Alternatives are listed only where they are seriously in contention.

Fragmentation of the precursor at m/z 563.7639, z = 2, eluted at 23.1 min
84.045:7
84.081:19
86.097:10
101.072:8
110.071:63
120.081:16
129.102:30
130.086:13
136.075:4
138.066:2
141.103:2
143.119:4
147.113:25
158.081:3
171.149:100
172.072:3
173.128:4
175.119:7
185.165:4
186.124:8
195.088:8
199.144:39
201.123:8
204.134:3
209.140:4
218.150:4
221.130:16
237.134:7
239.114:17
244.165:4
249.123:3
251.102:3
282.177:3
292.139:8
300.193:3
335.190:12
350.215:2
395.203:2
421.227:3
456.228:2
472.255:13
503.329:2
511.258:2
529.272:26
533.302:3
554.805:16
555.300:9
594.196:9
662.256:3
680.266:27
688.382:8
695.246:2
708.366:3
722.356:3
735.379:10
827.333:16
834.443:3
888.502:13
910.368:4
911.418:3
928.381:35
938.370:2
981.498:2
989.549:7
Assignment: VVTFC[Trioxidation]GHTSK - probable
PTMs: trioxidation on C5; Chemical formula: C47H75N13O17S; Mass error: +0.7 ppm; From protein: Complement C1q subcomponent subunit C (C1QC, P02747); Organism: Homo sapiens; Neutral mass: 1125.513 Da
Labelled peaks:
147.113	y1
335.190	y3
472.255	y4
529.272	y5
680.266	y6
827.333	y7
928.381	y8
199.144	b2
300.193	b3
129.102	y1-H2O
130.086	y1-NH3
511.258	y5-H2O
662.256	y6-H2O
910.368	y8-H2O
282.177	b3-H2O
171.149	a2
173.128	internal VT-CO
195.088	internal GH
201.123	internal VT
221.130	internal TF-CO
239.114	internal HT
249.123	internal TF
84.081	immonium K-NH3
110.071	immonium H
120.081	immonium F

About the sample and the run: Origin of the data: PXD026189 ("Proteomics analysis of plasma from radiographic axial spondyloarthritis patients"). The sample was prepared from Homo sapiens. Sample conditions: material: depleted plasma; treatment: adalimumab; clinical group: axial spondyloarthritis, non-responder. The peptides come from proteins digested with trypsin. Measured on Q Exactive HF.